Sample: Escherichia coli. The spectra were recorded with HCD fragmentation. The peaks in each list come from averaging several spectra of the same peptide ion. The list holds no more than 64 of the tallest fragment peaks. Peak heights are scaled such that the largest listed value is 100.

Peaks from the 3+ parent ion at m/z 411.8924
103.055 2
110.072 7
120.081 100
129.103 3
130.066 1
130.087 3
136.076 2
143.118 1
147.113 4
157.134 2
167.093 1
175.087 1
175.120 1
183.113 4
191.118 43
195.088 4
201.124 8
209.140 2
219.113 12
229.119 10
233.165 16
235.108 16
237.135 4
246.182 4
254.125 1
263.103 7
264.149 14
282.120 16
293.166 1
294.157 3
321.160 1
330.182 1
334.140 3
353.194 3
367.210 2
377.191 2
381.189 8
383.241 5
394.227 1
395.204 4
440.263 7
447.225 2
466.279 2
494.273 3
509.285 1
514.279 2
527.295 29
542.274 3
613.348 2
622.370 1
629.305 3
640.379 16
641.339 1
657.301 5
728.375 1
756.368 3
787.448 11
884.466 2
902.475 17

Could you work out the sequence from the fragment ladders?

In neutral form, the 3+ precursor at m/z 411.8924 has a mass of 1232.655 Da.

y series, read from the C-terminus, beginning at water plus a proton (19.018):
y1 147.113: +128.095 = K
y2 246.182: +99.069 = V
y3 383.241: +137.059 = H
y4 440.263: +57.022 = G
y5 527.295: +87.032 = S
y6 640.379: +113.084 = L/I
y7 787.448: +147.069 = F
y8 902.475: +115.027 = D
Final y -> MH+: 331.19 = residues not identified by this step

From the N-terminus, the b series, with one proton (1.007) as its origin:
b2 219.113: +218.106 = a gap that fits A + F (order open)
b4 447.225: +228.112 = a gap that fits D + L/I, or E + V, or M + P (order open)

Between the cleavages of b 219.113 and y 902.475, by the precursor mass: 113.08 = L/I

The steps fix [218.106]LDFLSGHVK, where a mass stands for residues that they leave open. L is written for L/I.

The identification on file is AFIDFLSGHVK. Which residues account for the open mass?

- AF: calculated 218.106, observed 218.106
The whole peptide comes to 1232.655 Da, against 1232.655 measured.

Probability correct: 0.99
Marked peaks: y1+ 147.113; y2+ 246.182; y3+ 383.241; y4+ 440.263; y5+ 527.295; y5++ 264.149; y6+ 640.379; y7+ 787.448; y7++ 394.227; y8+ 902.475; b2+ 219.113; b4+ 447.225; y1-H2O+ 129.103; y1-NH3+ 130.087; y5-H2O+ 509.285; y6-H2O+ 622.370; y8-H2O+ 884.466; a2+ 191.118; GH-CO internal 167.093; LS-H2O internal 183.113; GH internal 195.088; LS internal 201.124; HV-CO internal 209.140; ID internal 229.119; DF-CO internal 235.108; HV internal 237.135; DF internal 263.103; SGH internal 282.120; GHV internal 294.157; SGHV internal 381.189; LSGH internal 395.204; imm(H) 110.072; imm(F) 120.081